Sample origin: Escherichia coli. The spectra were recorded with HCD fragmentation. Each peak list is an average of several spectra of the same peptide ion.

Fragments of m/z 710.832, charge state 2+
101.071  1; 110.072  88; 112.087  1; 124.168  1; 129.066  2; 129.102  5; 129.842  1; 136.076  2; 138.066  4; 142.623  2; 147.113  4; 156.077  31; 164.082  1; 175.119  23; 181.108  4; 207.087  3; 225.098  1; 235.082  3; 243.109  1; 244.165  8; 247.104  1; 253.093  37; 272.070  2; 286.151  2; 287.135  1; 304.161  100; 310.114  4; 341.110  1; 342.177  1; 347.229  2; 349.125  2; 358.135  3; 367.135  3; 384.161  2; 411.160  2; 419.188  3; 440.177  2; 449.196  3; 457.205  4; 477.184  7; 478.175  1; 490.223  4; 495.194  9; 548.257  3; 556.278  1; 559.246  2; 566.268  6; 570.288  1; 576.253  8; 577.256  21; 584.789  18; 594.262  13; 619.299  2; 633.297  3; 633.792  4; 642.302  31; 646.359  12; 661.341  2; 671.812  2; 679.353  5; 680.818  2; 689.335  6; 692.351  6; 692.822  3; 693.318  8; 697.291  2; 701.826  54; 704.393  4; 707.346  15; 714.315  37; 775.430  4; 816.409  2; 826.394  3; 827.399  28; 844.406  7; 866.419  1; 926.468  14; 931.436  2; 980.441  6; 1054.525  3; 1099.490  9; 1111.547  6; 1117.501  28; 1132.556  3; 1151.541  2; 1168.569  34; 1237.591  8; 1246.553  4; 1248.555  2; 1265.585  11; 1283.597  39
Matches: {"HN(deam)GGQVIHSADER": 0.99}
Mods: deamidation on N2
Formula: C57H89N21O22
Calculated mass: 1419.6491 Da
Bonds covered: 12 of 12
Residues whose order the peaks leave open: none
Matched peaks:
y2	304.161
imm(H)	110.072
precursor-H2O²⁺	701.826
y12	1283.597
y6	714.315
b2	253.093
y11	1168.569
y12²⁺	642.302
y7	827.399
b11	1117.501
y1	175.119
y5	577.256
y11²⁺	584.789
b7	707.346
y8	926.468
b6	594.262
y12-H2O	1265.585
b5	495.194
b11-H2O	1099.490
b6-H2O	576.253
b8	844.406
b5-H2O	477.184
b7-H2O	689.335
a6	566.268
y10	1111.547
a7	679.353
b3	310.114
y4	490.223
b12	1246.553
y12-NH3²⁺	633.792
int N(deam)GGQ	358.135
b4	367.135
y3	419.188
y9	1054.525
y12-H2O²⁺	633.297
b8-H2O	826.394
b2-H2O	235.082
b4-H2O	349.125
a8	816.409
y11-NH3	1151.541
y2-H2O	286.151
b9	931.436
int HSAD	411.160
y6-NH3	697.291
y10²⁺	556.278
int GGQ	243.109
y2-NH3	287.135
a2	225.098
imm(R-NH3)	112.087
int GGQV	342.177
imm(Q)	101.071